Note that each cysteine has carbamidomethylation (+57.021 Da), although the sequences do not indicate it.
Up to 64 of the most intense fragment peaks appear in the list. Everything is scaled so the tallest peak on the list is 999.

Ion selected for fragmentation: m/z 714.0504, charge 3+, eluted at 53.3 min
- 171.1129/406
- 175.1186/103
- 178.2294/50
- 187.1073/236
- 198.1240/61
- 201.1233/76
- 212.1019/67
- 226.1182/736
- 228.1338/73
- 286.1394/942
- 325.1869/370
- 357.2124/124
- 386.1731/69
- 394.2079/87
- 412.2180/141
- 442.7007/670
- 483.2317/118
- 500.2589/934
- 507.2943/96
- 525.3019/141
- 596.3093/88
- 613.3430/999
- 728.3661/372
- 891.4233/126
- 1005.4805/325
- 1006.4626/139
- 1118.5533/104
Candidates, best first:
1) GLDVPQVSLIINYDLPNNR (secure, 99%)
PTMs: none; Formula: C95H154N26O30; Error: -1.4 ppm; Cleavages seen: 9 of 18; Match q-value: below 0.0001; Source protein: Eukaryotic initiation factor 4A-III (EIF4A3, P38919); Location: 340-358; Species: Homo sapiens; Precursor neutral mass: 2139.129 Da
Peak identities: 175.1186: y1; 500.2589: y4; 613.3430: y5; 728.3661: y6; 891.4233: y7; 1005.4805: y8; 1118.5533: y9; 171.1129: b2; 286.1394: b3; 386.1731: y3-NH3; 483.2317: y4-NH3; 596.3093: y5-NH3; 187.1073: int(VS); 198.1240: int(PQ-CO); 201.1233: int(SL); 212.1019: int(PN); 226.1182: int(PQ); 228.1338: int(QV); 325.1869: int(VPQ); 412.2180: int(PQVS); 525.3019: int(PQVSL)

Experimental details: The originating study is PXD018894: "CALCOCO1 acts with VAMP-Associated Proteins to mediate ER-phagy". Organism: Homo sapiens. GFP immunoprecipitation (µMACS), SDS-PAGE, in-gel reduction, alkylation and trypsin digestion, C18 tip cleanup; EASY-nLC1000 with 50 cm C18 EASY-Spray column, 50 min gradient; Q Exactive, data-dependent Top10. Sample details: strain: Flp-In T-REx HEK293; material: cell lysate; genotype: stable expression of EGFP-CALCOCO1; treatment: bait: EGFP-CALCOCO1; extract: GFP immunoprecipitate. The protease here was trypsin. Spectra were recorded on Q Exactive using HCD fragmentation.